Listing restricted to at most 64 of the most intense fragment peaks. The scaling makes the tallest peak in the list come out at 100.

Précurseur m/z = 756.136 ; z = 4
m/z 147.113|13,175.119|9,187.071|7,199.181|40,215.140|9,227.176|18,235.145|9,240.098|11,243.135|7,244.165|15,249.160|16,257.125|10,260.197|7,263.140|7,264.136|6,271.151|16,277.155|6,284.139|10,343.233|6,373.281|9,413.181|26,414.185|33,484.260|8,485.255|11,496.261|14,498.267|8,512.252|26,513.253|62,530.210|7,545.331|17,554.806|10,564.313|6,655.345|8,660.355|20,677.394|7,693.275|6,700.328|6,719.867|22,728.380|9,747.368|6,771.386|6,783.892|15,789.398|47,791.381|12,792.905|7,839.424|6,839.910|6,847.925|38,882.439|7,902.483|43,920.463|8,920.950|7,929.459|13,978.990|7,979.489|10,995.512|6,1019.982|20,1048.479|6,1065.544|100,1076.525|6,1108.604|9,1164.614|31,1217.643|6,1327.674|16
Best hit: RNPQKEEIIGSGEQQYVYIEDGDLIK
ID confidence: 99%
Mods: none | Backbone bonds with an ion: 18 of 25 | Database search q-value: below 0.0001 | Species: Rattus norvegicus | Residues the ladder does not order: R1-N2, P3-Q4, K5-E7, G10-G12, G22-D23
Peak annotations:
1065.544: y9
789.398: y7
902.483: y8
199.181: int(II-CO)
847.925: b15²⁺
1164.614: y10
719.867: b13²⁺
660.355: y6
227.176: int(II)
545.331: y5
249.160: int(YI-CO)
1327.674: y11
271.151: b2
783.892: b14²⁺
496.261: b4
929.459: b16²⁺
147.113: y1
979.489: b17²⁺ M+1
554.806: b9²⁺
257.125: int(QQ)
1108.604: b9
373.281: y3
215.140: int(EI-CO)
235.145: int(YV-CO)
655.345: b12²⁺
498.267: b8²⁺
263.140: int(YV)
187.071: int(GE)
243.135: int(EI)
882.439: b7
920.950: b16-NH3²⁺
260.197: y2
978.990: b17²⁺
771.386: y7-H2O
277.155: int(YI)

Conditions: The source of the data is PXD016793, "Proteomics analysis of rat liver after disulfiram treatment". Sampled organism(s): Rattus norvegicus. Recorded for this sample: strain: Sprague-Dawley; material: liver; treatment: none (standard diet alone); dose: 0 mg/kg body weight; medium: standard diet; time: 12 weeks. For digestion, trypsin was used. Data were collected with HCD fragmentation on Q Exactive.